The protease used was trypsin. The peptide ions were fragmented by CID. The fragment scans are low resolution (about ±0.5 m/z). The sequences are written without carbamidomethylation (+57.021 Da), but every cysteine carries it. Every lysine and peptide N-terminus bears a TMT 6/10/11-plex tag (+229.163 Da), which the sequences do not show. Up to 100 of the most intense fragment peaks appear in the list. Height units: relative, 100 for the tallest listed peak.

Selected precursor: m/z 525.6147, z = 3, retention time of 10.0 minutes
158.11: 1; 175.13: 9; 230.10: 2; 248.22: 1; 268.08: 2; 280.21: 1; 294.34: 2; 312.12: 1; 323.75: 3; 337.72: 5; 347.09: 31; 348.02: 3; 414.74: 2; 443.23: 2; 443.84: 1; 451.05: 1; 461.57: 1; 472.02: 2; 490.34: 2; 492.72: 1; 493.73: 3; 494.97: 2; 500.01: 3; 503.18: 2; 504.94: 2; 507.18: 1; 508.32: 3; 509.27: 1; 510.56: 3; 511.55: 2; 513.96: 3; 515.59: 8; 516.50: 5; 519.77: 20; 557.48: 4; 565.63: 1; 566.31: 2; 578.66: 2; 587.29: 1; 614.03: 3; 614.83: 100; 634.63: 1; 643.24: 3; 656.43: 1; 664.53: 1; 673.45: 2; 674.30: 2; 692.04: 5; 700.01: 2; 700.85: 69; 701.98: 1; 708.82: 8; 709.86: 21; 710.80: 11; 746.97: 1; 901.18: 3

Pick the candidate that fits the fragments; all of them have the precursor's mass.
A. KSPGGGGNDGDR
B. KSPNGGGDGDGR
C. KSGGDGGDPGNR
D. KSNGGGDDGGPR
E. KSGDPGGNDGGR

A
Matched b and y ions stand at 18 for A, 14 for B, 13 for C, 10 for D and 10 for E.

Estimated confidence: 0.99
Peak labels: y1 = 175.13, b1^2 = 294.34, y3 = 347.09, b4^2 = 414.74, precursor-H2O^3 = 519.77, b8^2 = 557.48, b9^2 = 614.83, b10^2 = 643.24, b11^2 = 700.85, y10 = 901.18